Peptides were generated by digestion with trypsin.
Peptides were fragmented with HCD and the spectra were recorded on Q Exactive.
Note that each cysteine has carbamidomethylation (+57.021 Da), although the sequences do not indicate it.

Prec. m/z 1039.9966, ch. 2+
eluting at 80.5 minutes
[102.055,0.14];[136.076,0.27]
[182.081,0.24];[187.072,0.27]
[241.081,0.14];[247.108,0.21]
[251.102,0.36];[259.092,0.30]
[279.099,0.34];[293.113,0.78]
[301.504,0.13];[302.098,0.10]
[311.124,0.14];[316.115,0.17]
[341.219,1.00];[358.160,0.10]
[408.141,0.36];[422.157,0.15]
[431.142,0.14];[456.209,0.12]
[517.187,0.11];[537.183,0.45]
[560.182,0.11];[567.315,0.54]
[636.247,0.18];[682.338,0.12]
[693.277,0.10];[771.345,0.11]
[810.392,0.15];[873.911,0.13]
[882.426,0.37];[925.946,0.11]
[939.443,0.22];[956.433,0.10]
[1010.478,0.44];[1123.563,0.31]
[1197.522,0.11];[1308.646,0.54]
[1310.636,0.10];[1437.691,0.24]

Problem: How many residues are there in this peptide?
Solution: Residue count: 19.

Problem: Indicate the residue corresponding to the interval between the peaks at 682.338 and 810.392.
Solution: For a gap of 128.054, the match is glutamine (Q), with residue mass 128.059.

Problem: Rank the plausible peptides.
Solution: IDSPTQEGQLAEQDPEPPK - 0.99

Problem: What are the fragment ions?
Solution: E immonium (102.06) | internal-EG (187.07) | y(3)+ (341.22) | internal-PTQE (456.21) | y(5)+ (567.32) | y(6)+ (682.34) | b(7)+ (771.35) | y(7)+ (810.39) | y(16)-NH3++ (873.91) | y(16)++ (882.43) | y(17)++ (925.95) | y(8)+ (939.44) | b(9)+ (956.43) | y(9)+ (1010.48) | y(10)+ (1123.56) | y(12)+ (1308.65) | y(13)+ (1437.69)

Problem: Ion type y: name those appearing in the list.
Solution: y3, y5, y6, y7, y8, y9, y10, y12, y13, y16 and y17.